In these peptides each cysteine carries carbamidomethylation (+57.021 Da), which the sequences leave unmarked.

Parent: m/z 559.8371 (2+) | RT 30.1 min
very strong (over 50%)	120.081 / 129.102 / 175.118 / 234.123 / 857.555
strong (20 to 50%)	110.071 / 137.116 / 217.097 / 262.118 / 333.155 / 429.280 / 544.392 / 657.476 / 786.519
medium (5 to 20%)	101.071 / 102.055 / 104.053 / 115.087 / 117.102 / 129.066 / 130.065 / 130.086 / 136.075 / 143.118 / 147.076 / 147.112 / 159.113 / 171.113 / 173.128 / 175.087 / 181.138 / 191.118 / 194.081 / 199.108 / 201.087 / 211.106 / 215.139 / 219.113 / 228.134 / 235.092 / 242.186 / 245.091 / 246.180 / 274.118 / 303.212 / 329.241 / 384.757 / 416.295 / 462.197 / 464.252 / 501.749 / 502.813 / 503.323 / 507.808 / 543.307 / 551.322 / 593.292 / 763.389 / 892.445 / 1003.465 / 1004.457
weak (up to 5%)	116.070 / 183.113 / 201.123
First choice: NFAELKIKR [firm]
Modified residues: none | Calculated monoisotopic mass: 1117.6608 Da | Precursor error: -1.0 ppm | Explained intensity: 58% | Protein: Large ribosomal subunit protein uL30 (RPL7, P18124) | Residues: 24-32 | Organism: Homo sapiens | Residues the ladder does not order: none
What each peak is: Imm-E (102.055), Imm-F (120.081), y1 (175.118), int. FA-CO (191.118), int. AE (201.087), int. FA (219.113), a2 (234.123), int. LK (242.186), b2-NH3 (245.091), b2 (262.118), y2 (303.212), y5^2 (329.241), b3 (333.155), y6-H2O^2 (384.757), y3 (416.295), y7^2 (429.280), b4 (462.197), y8^2 (502.813), y4 (544.392), parent-NH3^2 (551.322), y5 (657.476), y6 (786.519), y7 (857.555)

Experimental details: The sample comes from Homo sapiens. Recorded for this sample: material: cell lysate; method: SILAC, Q Exactive; silac pair: MCF-10A vs MCF-7. Proteins were digested with trypsin. The experiment used HCD for fragmentation.